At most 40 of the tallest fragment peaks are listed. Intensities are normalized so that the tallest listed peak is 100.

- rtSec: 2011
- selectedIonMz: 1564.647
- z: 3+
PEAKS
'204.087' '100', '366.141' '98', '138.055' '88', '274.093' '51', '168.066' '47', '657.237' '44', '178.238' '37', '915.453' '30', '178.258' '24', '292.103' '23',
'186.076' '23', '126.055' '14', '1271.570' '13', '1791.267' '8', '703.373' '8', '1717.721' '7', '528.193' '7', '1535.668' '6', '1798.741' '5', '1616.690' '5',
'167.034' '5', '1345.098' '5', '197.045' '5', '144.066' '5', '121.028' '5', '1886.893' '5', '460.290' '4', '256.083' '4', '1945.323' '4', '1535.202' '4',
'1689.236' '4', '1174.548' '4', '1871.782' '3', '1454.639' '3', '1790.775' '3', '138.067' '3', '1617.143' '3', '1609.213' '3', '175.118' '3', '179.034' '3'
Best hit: no confident match
Neutral mass: 4690.919 Da

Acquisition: Species: Homo sapiens. Recorded for this sample: material: blood plasma, purified IgG; clinical group: benign prostatic hyperplasia; extract: HILIC N-glycopeptide enrichment. Protein cleavage by trypsin. Acquired on Orbitrap Fusion Lumos with HCD.